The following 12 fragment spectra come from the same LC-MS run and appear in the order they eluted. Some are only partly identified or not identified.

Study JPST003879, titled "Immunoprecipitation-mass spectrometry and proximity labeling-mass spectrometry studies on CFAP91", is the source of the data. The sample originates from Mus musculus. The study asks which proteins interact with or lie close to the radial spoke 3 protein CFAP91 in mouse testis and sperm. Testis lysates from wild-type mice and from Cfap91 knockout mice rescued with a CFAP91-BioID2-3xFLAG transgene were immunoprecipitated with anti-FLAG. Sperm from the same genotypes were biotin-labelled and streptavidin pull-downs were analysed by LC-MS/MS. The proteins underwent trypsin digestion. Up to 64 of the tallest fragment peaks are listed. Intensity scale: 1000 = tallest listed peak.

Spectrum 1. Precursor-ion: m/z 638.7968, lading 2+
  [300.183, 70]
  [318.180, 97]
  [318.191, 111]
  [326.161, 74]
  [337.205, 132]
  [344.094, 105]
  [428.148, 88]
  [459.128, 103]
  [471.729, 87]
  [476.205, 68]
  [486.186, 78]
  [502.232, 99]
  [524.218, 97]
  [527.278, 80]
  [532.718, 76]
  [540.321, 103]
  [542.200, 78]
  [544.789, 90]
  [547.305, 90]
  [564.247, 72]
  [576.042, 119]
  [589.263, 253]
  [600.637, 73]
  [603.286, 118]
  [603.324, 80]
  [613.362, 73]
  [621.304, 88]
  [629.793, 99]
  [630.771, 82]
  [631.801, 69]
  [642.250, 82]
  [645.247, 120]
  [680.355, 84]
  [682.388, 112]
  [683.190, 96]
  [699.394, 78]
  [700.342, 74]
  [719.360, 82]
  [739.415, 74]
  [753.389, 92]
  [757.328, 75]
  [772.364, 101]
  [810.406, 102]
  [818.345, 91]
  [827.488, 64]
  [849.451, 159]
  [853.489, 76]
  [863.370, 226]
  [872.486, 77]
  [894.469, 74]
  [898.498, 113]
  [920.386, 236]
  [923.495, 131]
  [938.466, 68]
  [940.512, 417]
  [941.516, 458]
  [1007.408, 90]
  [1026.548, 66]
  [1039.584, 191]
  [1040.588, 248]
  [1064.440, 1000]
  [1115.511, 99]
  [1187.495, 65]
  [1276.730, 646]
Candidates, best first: none found

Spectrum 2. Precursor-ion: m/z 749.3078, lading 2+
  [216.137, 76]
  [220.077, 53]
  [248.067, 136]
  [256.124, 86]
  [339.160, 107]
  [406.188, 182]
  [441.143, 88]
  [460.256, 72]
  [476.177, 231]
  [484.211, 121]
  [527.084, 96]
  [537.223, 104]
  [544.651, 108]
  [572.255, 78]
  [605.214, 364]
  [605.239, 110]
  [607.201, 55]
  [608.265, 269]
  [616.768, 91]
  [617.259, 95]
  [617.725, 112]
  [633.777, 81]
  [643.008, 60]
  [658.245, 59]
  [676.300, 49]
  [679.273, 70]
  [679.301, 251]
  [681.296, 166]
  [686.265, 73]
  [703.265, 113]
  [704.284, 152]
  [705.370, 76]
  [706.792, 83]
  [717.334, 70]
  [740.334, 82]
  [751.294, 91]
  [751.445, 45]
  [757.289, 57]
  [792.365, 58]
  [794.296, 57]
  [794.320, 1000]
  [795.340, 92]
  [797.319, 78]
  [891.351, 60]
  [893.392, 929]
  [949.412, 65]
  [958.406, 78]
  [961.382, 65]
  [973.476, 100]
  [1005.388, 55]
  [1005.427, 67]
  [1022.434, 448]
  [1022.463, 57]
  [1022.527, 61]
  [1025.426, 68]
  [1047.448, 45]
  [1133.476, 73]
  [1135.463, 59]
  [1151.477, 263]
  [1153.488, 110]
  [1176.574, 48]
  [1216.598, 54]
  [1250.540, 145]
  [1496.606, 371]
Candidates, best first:
1) NTEMENEIENM[+15.9949]K, probability 0.90
Mods: oxidation on M11; Calculated mass: 1496.6123 Da
Peaks accounted for:
  [216.137, 76] "unassigned"
  [220.077, 53] "unassigned"
  [248.067, 136] "unassigned"
  [256.124, 86] "unassigned"
  [339.160, 107] "unassigned"
  [406.188, 182] "unassigned"
  [441.143, 88] "unassigned"
  [460.256, 72] "unassigned"
  [476.177, 231] "b4"
  [484.211, 121] "unassigned"
  [527.084, 96] "unassigned"
  [537.223, 104] "y4"
  [544.651, 108] "unassigned"
  [572.255, 78] "unassigned"
  [605.214, 364] "b5"
  [605.239, 110] "unassigned"
  [607.201, 55] "unassigned"
  [608.265, 269] "unassigned"
  [616.768, 91] "unassigned"
  [617.259, 95] "unassigned"
  [617.725, 112] "unassigned"
  [633.777, 81] "unassigned"
  [643.008, 60] "unassigned"
  [658.245, 59] "unassigned"
  [676.300, 49] "unassigned"
  [679.273, 70] "unassigned"
  [679.301, 251] "unassigned"
  [681.296, 166] "unassigned"
  [686.265, 73] "unassigned"
  [703.265, 113] "unassigned"
  [704.284, 152] "unassigned"
  [705.370, 76] "unassigned"
  [706.792, 83] "unassigned"
  [717.334, 70] "unassigned"
  [740.334, 82] "unassigned"
  [751.294, 91] "unassigned"
  [751.445, 45] "unassigned"
  [757.289, 57] "unassigned"
  [792.365, 58] "unassigned"
  [794.296, 57] "unassigned"
  [794.320, 1000] "unassigned"
  [795.340, 92] "unassigned"
  [797.319, 78] "unassigned"
  [891.351, 60] "unassigned"
  [893.392, 929] "y7"
  [949.412, 65] "unassigned"
  [958.406, 78] "unassigned"
  [961.382, 65] "b8"
  [973.476, 100] "unassigned"
  [1005.388, 55] "unassigned"
  [1005.427, 67] "y8-NH3"
  [1022.434, 448] "y8"
  [1022.463, 57] "unassigned"
  [1022.527, 61] "unassigned"
  [1025.426, 68] "unassigned"
  [1047.448, 45] "unassigned"
  [1133.476, 73] "unassigned"
  [1135.463, 59] "y9-H2O"
  [1151.477, 263] "unassigned"
  [1153.488, 110] "y9"
  [1176.574, 48] "unassigned"
  [1216.598, 54] "unassigned"
  [1250.540, 145] "unassigned"
  [1496.606, 371] "unassigned"

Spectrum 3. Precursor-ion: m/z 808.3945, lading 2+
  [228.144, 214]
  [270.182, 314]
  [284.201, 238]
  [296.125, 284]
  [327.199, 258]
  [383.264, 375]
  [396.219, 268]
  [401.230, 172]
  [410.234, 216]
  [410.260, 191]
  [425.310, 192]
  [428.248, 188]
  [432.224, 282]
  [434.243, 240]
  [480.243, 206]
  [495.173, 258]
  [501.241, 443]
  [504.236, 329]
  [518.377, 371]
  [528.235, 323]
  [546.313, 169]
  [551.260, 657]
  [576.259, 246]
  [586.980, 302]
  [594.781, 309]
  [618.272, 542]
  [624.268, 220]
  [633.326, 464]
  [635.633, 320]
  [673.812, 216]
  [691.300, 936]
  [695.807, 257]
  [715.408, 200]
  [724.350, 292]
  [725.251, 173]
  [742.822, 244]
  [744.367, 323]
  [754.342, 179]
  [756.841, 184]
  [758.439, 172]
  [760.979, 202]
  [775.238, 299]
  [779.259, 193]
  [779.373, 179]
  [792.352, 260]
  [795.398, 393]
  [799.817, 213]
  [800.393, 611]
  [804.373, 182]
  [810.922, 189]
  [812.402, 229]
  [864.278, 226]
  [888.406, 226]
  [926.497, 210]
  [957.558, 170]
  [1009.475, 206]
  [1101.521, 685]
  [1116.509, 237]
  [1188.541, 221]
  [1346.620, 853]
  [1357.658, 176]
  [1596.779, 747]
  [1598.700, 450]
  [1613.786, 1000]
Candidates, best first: unassigned

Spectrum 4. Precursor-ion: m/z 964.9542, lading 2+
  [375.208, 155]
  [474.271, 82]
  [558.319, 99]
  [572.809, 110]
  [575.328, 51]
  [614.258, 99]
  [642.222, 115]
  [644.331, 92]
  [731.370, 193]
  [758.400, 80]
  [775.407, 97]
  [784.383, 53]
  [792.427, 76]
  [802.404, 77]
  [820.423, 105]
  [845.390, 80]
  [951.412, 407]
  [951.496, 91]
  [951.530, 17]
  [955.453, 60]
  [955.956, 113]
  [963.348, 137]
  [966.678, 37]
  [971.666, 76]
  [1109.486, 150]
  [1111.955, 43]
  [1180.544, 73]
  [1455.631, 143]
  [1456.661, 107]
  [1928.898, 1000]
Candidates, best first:
1) KPSKYSEC[+57.0215]EKC[+57.0215]FTHK, probability 0.60
2) something else, probability 0.40
Peaks accounted for:
  [375.208, 155] "unassigned"
  [474.271, 82] "unassigned"
  [558.319, 99] "unassigned"
  [572.809, 110] "unassigned"
  [575.328, 51] "unassigned"
  [614.258, 99] "unassigned"
  [642.222, 115] "unassigned"
  [644.331, 92] "unassigned"
  [731.370, 193] "unassigned"
  [758.400, 80] "unassigned"
  [775.407, 97] "unassigned"
  [784.383, 53] "unassigned"
  [792.427, 76] "a7"
  [802.404, 77] "b7-H2O"
  [820.423, 105] "b7"
  [845.390, 80] "unassigned"
  [951.412, 407] "unassigned"
  [951.496, 91] "unassigned"
  [951.530, 17] "unassigned"
  [955.453, 60] "unassigned"
  [955.956, 113] "precursor-H2O 2+"
  [963.348, 137] "unassigned"
  [966.678, 37] "unassigned"
  [971.666, 76] "unassigned"
  [1109.486, 150] "b9"
  [1111.955, 43] "unassigned"
  [1180.544, 73] "unassigned"
  [1455.631, 143] "unassigned"
  [1456.661, 107] "unassigned"
  [1928.898, 1000] "precursor"

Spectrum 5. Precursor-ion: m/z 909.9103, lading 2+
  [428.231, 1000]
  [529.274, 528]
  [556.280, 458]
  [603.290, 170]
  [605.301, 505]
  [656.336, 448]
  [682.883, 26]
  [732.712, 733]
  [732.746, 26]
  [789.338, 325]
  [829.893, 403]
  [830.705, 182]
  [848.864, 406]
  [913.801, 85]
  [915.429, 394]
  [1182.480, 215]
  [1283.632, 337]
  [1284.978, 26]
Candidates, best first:
1) LWQEVC[+57.0215]VDNEENQR, probability 0.90
Mods: carbamidomethylation on C6; Calculated mass: 1817.8003 Da
Peaks accounted for:
  [428.231, 1000] "b3"
  [529.274, 528] "unassigned"
  [556.280, 458] "unassigned"
  [603.290, 170] "unassigned"
  [605.301, 505] "unassigned"
  [656.336, 448] "b5"
  [682.883, 26] "unassigned"
  [732.712, 733] "unassigned"
  [732.746, 26] "unassigned"
  [789.338, 325] "y6"
  [829.893, 403] "unassigned"
  [830.705, 182] "unassigned"
  [848.864, 406] "unassigned"
  [913.801, 85] "unassigned"
  [915.429, 394] "b7"
  [1182.480, 215] "unassigned"
  [1283.632, 337] "unassigned"
  [1284.978, 26] "unassigned"

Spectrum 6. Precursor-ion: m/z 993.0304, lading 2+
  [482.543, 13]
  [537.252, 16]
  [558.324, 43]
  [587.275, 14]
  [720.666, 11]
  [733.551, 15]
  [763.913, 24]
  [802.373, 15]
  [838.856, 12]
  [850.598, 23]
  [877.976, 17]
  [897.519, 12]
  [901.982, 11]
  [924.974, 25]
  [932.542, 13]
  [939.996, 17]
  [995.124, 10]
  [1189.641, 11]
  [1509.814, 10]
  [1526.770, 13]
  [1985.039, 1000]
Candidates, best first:
1) [-17.0265]-QAYLQQSGAELVRPGASVK, probability 0.85
2) something else, probability 0.15
Mods: cyclisation to pyroglutamate on the N-terminus; Calculated mass: 1984.0378 Da
Peaks accounted for:
  [482.543, 13] "unassigned"
  [537.252, 16] "unassigned"
  [558.324, 43] "y6"
  [587.275, 14] "b5"
  [720.666, 11] "unassigned"
  [733.551, 15] "unassigned"
  [763.913, 24] "y15 2+"
  [802.373, 15] "b7"
  [838.856, 12] "unassigned"
  [850.598, 23] "unassigned"
  [877.976, 17] "unassigned"
  [897.519, 12] "unassigned"
  [901.982, 11] "y17 2+"
  [924.974, 25] "unassigned"
  [932.542, 13] "unassigned"
  [939.996, 17] "unassigned"
  [995.124, 10] "unassigned"
  [1189.641, 11] "unassigned"
  [1509.814, 10] "y15-NH3"
  [1526.770, 13] "unassigned"
  [1985.039, 1000] "precursor"

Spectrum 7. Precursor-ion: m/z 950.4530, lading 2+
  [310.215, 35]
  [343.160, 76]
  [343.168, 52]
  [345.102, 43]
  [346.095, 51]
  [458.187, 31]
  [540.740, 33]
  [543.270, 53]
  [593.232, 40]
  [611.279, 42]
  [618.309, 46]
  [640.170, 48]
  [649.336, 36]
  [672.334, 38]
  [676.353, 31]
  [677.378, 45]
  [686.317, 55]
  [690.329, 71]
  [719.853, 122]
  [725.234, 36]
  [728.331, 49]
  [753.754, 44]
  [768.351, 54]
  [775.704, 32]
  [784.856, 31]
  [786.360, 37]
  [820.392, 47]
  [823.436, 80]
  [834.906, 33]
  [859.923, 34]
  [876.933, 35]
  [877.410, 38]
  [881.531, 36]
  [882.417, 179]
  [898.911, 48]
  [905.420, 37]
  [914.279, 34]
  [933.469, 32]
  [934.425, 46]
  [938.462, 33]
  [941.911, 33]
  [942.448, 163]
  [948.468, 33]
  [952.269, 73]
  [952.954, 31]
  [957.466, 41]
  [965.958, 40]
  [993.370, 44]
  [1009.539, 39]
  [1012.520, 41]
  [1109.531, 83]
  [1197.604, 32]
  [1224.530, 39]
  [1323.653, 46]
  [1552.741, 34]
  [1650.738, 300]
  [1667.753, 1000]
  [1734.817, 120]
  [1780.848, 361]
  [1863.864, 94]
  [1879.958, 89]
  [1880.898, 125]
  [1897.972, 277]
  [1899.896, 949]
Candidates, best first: unknown

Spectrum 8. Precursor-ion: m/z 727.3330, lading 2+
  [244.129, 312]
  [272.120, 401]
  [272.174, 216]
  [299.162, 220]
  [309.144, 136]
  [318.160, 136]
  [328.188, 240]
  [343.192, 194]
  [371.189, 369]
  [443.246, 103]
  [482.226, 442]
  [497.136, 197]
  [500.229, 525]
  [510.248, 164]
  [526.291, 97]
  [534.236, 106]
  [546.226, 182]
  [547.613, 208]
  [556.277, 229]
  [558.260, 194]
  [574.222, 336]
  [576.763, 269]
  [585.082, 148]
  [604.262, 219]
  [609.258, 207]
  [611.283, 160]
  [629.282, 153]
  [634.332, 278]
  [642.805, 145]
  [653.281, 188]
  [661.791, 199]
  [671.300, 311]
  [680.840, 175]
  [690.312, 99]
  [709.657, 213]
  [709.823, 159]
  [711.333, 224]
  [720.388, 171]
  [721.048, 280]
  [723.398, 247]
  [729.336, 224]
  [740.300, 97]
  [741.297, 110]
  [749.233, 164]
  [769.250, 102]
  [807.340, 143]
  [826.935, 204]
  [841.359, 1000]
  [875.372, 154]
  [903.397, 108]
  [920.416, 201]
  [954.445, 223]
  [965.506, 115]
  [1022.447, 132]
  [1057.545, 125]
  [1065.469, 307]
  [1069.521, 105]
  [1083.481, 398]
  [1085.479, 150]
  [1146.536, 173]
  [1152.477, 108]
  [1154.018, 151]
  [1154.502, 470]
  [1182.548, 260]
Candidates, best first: unknown

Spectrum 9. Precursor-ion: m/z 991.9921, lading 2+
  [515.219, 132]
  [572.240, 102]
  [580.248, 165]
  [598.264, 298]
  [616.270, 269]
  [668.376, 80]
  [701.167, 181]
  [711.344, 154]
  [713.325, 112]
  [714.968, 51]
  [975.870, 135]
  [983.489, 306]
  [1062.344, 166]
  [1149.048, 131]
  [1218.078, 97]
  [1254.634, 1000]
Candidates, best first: unassigned

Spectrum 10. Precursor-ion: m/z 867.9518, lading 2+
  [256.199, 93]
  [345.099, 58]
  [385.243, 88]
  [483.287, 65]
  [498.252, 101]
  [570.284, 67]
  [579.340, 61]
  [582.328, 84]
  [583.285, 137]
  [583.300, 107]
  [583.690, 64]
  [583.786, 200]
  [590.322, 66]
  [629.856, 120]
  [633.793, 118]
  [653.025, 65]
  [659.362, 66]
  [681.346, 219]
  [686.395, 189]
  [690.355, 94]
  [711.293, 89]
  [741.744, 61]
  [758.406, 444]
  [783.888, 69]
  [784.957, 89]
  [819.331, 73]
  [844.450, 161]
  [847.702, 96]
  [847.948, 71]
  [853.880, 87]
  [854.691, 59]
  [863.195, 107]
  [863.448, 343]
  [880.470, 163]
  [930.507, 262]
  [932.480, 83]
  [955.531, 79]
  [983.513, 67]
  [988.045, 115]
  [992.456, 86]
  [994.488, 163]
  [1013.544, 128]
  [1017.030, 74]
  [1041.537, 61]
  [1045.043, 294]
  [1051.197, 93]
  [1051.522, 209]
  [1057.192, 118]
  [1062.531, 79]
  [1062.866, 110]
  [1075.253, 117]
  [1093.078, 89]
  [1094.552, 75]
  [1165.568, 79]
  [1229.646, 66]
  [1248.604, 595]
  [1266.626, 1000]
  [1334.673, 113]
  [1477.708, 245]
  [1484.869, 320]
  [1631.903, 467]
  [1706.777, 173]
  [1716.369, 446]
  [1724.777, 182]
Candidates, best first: none found

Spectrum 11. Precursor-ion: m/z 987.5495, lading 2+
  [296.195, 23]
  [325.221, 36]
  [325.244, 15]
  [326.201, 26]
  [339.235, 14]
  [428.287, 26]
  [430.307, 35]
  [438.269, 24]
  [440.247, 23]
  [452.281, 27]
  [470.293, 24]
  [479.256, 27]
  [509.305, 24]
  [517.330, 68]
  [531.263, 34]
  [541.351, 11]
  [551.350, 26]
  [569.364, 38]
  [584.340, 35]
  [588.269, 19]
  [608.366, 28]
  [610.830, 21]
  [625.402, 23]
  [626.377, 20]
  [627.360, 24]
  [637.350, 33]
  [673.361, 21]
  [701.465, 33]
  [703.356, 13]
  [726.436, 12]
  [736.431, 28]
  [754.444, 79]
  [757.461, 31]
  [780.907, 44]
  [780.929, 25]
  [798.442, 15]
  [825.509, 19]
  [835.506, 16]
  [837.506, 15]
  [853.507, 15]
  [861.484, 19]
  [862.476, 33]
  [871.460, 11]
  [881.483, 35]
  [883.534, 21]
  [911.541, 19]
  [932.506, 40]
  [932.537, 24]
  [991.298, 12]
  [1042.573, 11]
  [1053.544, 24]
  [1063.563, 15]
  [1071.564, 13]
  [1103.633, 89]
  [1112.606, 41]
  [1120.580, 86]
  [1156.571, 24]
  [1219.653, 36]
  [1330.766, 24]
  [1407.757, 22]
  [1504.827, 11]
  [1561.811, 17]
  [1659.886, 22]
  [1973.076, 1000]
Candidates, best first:
1) ITVVGVGQVGMAC[+57.0215]AISILGK isolated at M+1, probability 0.90
Mods: carbamidomethylation on C13; Calculated mass: 1972.0849 Da
Peaks accounted for:
  [296.195, 23] "b3-H2O"
  [325.221, 36] "unassigned"
  [325.244, 15] "unassigned"
  [326.201, 26] "unassigned"
  [339.235, 14] "unassigned"
  [428.287, 26] "unassigned"
  [430.307, 35] "y4"
  [438.269, 24] "unassigned"
  [440.247, 23] "unassigned"
  [452.281, 27] "b5-H2O"
  [470.293, 24] "b5"
  [479.256, 27] "unassigned"
  [509.305, 24] "unassigned"
  [517.330, 68] "y5"
  [531.263, 34] "unassigned"
  [541.351, 11] "unassigned"
  [551.350, 26] "b6-H2O"
  [569.364, 38] "b6"
  [584.340, 35] "unassigned"
  [588.269, 19] "unassigned"
  [608.366, 28] "b7-H2O"
  [610.830, 21] "unassigned"
  [625.402, 23] "unassigned"
  [626.377, 20] "b7"
  [627.360, 24] "unassigned"
  [637.350, 33] "unassigned"
  [673.361, 21] "unassigned"
  [701.465, 33] "y7"
  [703.356, 13] "unassigned"
  [726.436, 12] "unassigned"
  [736.431, 28] "b8-H2O"
  [754.444, 79] "b8"
  [757.461, 31] "unassigned"
  [780.907, 44] "y16 2+"
  [780.929, 25] "unassigned"
  [798.442, 15] "unassigned"
  [825.509, 19] "unassigned"
  [835.506, 16] "b9-H2O"
  [837.506, 15] "unassigned"
  [853.507, 15] "b9"
  [861.484, 19] "y8"
  [862.476, 33] "unassigned"
  [871.460, 11] "y18-NH3 2+"
  [881.483, 35] "unassigned"
  [883.534, 21] "unassigned"
  [911.541, 19] "unassigned"
  [932.506, 40] "unassigned"
  [932.537, 24] "y9"
  [991.298, 12] "unassigned"
  [1042.573, 11] "unassigned"
  [1053.544, 24] "unassigned"
  [1063.563, 15] "y10"
  [1071.564, 13] "unassigned"
  [1103.633, 89] "unassigned"
  [1112.606, 41] "b12"
  [1120.580, 86] "y11"
  [1156.571, 24] "unassigned"
  [1219.653, 36] "y12"
  [1330.766, 24] "unassigned"
  [1407.757, 22] "unassigned"
  [1504.827, 11] "unassigned"
  [1561.811, 17] "unassigned"
  [1659.886, 22] "y17"
  [1973.076, 1000] "precursor"

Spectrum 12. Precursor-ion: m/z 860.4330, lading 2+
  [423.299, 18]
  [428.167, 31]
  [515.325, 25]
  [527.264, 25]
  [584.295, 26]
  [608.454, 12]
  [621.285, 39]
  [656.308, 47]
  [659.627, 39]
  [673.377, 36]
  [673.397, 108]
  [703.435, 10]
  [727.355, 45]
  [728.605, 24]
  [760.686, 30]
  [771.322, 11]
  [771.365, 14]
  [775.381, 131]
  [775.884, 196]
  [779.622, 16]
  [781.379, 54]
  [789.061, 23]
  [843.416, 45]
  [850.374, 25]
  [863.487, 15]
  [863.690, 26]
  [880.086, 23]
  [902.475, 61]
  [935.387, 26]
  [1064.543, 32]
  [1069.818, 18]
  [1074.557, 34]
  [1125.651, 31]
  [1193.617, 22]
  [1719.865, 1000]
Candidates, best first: unassigned